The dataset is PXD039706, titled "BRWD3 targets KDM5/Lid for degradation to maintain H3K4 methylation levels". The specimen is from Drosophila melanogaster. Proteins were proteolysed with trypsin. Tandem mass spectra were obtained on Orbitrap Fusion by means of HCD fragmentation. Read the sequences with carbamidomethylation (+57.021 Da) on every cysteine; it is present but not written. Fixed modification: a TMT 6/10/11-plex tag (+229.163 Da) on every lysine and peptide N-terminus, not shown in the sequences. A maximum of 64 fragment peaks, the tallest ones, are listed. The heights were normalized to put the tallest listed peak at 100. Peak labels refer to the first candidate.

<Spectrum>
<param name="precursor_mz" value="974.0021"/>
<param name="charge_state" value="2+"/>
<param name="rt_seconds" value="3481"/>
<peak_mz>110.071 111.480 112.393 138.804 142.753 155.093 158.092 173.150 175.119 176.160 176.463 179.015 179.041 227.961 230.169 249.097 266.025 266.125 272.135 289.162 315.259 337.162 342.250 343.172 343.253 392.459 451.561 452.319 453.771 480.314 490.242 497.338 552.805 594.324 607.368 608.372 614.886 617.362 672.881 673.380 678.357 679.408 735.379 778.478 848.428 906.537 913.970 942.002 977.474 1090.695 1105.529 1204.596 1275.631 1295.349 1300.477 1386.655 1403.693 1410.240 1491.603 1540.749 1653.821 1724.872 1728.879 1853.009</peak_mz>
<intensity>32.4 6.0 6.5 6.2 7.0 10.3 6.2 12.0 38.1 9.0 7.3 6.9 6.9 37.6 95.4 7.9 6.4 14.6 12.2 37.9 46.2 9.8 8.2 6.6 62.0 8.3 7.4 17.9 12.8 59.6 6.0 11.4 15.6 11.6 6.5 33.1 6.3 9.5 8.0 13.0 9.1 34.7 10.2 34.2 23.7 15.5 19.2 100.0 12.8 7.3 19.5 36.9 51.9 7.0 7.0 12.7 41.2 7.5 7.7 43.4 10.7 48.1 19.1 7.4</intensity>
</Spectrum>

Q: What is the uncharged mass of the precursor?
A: Subtract 1.00728 from the m/z and multiply the result by 2: 1945.990 Da.

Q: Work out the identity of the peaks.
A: 110.071 [H immonium], 158.092 [y1-NH3], 175.119 [y1], 230.169 [tag ion], 272.135 [y2-NH3], 289.162 [y2], 315.259 [a1], 337.162 [internal-HQA], 343.253 [b1], 452.319 [a2], 480.314 [b2], 552.805 [b8-H2O 2+], 608.372 [b3], 678.357 [y5], 679.408 [b4], 778.478 [b5], 848.428 [y7-CH4SO], 906.537 [b6], 942.002 [precursor-CH4SO 2+], 977.474 [y8-CH4SO], 1105.529 [y9-CH4SO], 1204.596 [y10-CH4SO], 1275.631 [y11-CH4SO], 1403.693 [y12-CH4SO], 1540.749 [y13-CH4SO]

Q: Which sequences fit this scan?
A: IHQAVQESM(ox)IFENR (prob. 99%)